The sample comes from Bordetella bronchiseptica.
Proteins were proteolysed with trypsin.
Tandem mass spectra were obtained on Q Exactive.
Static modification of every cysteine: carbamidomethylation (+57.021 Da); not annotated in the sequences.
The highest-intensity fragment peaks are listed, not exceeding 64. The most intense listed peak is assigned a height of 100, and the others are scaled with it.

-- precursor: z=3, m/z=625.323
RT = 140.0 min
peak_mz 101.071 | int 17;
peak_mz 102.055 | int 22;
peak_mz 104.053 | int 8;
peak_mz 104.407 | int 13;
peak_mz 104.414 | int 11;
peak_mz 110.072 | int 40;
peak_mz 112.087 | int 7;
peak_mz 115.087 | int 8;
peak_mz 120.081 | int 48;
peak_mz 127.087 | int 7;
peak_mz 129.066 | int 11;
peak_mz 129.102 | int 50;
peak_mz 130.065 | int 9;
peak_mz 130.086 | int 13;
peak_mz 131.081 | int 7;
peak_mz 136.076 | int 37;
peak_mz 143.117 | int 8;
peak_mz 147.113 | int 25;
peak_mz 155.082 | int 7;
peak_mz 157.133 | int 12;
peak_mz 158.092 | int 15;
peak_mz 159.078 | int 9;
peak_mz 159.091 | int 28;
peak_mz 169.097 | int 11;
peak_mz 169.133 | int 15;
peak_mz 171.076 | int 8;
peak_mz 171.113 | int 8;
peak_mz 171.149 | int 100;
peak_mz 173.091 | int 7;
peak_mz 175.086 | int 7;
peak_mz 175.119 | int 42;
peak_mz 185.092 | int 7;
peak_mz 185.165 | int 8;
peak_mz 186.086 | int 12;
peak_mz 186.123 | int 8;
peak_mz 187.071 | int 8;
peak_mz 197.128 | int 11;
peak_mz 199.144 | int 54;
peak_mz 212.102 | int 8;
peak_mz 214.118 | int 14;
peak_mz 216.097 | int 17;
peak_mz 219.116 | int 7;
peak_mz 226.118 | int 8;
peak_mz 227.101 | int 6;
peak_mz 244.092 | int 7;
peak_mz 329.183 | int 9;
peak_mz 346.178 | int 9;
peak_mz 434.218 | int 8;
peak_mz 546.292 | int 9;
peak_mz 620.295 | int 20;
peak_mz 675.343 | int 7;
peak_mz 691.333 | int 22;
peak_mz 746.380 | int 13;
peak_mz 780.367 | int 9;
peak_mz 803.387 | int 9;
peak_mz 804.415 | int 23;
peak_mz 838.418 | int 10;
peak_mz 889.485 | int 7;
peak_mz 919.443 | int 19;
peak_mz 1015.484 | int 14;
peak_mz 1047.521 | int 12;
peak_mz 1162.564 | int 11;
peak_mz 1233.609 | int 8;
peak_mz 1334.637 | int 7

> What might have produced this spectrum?
* VVVNAGTADKDIAWMQR [secure]

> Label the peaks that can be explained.
m/z 101.071: imm(Q)
m/z 104.053: imm(M)
m/z 112.087: imm(R-NH3)
m/z 158.092: y1-NH3
m/z 159.091: imm(W)
m/z 171.149: a2
m/z 175.119: y1
m/z 199.144: b2
m/z 434.218: y3
m/z 620.295: y4
m/z 691.333: y5
m/z 780.367: y14-NH3²⁺
m/z 804.415: y6
m/z 838.418: y15²⁺
m/z 919.443: y7
m/z 1162.564: y9
m/z 1233.609: y10
m/z 1334.637: y11

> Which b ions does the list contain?
b2.